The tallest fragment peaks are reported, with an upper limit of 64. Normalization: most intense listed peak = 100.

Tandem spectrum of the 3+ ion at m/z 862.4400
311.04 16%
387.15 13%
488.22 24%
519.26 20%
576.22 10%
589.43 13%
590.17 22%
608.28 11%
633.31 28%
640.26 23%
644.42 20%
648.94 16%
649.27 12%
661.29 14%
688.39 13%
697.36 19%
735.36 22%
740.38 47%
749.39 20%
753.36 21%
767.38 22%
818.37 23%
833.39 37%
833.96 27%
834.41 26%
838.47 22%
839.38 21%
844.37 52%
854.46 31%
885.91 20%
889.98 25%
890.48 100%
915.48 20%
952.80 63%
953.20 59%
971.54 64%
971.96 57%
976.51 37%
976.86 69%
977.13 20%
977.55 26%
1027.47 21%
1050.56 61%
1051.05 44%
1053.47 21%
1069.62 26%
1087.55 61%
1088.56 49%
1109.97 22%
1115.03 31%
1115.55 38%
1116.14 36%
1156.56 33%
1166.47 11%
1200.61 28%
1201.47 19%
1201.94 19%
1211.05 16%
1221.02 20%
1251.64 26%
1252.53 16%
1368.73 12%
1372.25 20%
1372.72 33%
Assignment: AN(deam)GLESAYIRPLVFYGAEGMGLGAK - moderate, 70%
Neutral mass: 2584.298 Da
Peak identities:
  576.22 y(6)+
  633.31 y(7)+
  767.38 b(14)++
  833.39 y(9)+
  889.98 y(17)++
  890.48 y(10)+
  971.54 y(18)++
  976.86 b(18)++
  1050.56 y(20)++
  1053.47 y(11)+
  1115.55 y(21)++
  1156.56 b(22)++ or b(11)-NH3+
  1200.61 y(12)+
  1201.47 y(12)+ M+1

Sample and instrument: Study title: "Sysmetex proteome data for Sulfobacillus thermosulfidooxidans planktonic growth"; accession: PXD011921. Experimental condition: organism: Sulfobacillus thermosulfidooxidans; strain: DSM 9293; genome: GCF_900176145.1; material: planktonic cells. Digestion: trypsin. The spectra were recorded on LTQ Orbitrap Elite. Expect fragment mass errors of up to 0.5 m/z.